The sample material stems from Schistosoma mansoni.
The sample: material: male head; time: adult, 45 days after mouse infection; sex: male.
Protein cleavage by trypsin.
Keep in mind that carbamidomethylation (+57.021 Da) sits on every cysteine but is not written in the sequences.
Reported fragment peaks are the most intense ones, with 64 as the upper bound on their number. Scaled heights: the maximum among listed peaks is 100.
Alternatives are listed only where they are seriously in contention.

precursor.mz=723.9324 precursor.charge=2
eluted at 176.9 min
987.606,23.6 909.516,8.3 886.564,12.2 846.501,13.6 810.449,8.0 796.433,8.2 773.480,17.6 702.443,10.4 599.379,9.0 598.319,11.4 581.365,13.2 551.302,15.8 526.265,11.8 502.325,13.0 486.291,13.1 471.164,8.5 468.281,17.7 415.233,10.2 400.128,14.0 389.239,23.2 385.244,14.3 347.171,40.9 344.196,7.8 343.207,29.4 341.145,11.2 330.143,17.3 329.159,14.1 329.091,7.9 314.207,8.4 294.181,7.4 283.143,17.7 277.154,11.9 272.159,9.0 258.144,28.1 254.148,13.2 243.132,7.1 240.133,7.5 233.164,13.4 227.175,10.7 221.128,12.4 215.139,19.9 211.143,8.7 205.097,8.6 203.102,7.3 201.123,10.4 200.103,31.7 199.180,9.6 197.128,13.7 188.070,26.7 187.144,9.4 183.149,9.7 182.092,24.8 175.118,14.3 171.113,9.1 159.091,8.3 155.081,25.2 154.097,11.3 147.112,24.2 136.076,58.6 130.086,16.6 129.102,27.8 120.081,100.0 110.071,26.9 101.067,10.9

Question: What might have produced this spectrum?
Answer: QAFITLASLIIEK
ID confidence: very strong

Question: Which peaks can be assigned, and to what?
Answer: 147.112: y1, 389.239: y3, 502.325: y4, 702.443: y6, 773.480: y7, 886.564: y8, 987.606: y9, 200.103: b2, 347.171: b3, 129.102: y1-H2O, 130.086: y1-NH3, 258.144: y2-H2O, 343.207: y6-NH3 2+, 182.092: b2-H2O, 329.159: b3-H2O, 330.143: b3-NH3, 187.144: internal IT-CO, 197.128: internal IT-H2O, 199.180: internal LI-CO, 201.123: internal SL, 215.139: internal IT, 227.175: internal LI, 243.132: internal IE, 254.148: internal LAS-H2O, 272.159: internal LAS, 314.207: internal SLI, 385.244: internal LASL, 120.081: imm. F

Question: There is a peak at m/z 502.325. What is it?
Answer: The peak at m/z 502.325 is assigned to y4, which represents the last 4 residues (IIEK), charge 1+.

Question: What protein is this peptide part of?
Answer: Rab, putative (A0A3Q0KSM1), residues 172 to 184 (other genes whose proteins hold it: 1).